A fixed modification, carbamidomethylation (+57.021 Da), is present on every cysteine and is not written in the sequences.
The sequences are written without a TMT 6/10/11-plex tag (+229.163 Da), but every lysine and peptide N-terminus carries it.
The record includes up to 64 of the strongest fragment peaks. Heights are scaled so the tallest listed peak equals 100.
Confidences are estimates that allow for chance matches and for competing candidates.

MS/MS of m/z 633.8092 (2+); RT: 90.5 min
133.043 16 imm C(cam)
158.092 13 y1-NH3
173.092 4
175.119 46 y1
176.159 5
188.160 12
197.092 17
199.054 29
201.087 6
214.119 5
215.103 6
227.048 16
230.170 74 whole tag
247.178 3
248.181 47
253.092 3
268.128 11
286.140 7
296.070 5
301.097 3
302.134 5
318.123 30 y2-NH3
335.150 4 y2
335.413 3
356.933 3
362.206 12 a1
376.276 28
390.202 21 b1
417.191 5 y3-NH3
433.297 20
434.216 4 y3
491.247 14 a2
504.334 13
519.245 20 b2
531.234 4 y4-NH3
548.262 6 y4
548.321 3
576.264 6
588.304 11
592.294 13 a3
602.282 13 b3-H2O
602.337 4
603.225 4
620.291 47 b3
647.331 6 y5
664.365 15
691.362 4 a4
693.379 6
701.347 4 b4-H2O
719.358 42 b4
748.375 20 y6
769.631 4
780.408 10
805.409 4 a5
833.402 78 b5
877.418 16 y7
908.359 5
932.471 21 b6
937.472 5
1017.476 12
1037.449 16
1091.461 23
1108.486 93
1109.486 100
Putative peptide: CETVNVCR [secure]
Modifications: only the fixed ones
Monoisotopic mass: 1265.6059 Da
Error: -1.6 ppm
Organism: Homo sapiens
Observed mass: 1265.604 Da
Termini: one end was not made by the enzyme

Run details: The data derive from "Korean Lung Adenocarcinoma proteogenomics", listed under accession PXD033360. Sample origin: Homo sapiens. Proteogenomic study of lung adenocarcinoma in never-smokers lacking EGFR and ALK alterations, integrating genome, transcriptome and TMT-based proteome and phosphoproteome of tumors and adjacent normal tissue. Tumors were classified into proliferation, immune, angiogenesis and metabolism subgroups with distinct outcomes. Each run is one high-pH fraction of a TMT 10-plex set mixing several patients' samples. The peptides come from proteins digested with trypsin. MS instrument: Q Exactive | fragmentation: HCD.